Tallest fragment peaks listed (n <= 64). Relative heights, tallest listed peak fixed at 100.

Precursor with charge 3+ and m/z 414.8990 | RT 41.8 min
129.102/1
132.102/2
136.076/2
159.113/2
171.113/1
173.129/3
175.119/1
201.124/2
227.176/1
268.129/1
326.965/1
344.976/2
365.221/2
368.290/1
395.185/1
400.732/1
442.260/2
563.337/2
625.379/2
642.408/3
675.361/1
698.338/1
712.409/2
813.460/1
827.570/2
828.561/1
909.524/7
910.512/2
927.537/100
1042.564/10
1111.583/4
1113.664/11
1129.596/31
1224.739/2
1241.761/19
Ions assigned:
y8 927.54
y10 1129.60
y9 1042.56
y8-H2O 909.52
y10-H2O 1111.58
y5 642.41
a2 173.13
y8-NH3 910.51
y6-NH3 712.41
b2 201.12
y5-NH3 625.38
y6++ 365.22
y1 175.12
y7-NH3 813.46
b7 698.34
Proposed sequence: ISDPTSPLRTR
Confidence: high, 99%
Chemical formula: C52H91N17O18; Calculated monoisotopic mass: 1241.6728 Da; Mass error: +1.9 ppm; Intensity explained: 75%; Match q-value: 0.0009; Protein's organism: Homo sapiens; Order not fixed by the main ion series: P4-T5, L8-T10

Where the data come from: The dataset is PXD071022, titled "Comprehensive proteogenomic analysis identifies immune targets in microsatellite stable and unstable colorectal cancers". The sample under study is from Homo sapiens. The sample: material: primary tumor tissue (colon); clinical group: colorectal adenocarcinoma; extract: HLA class I peptides (W6/32 immunoprecipitation). There was no protease digestion in this experiment. Instrument for these spectra: Orbitrap Ascend.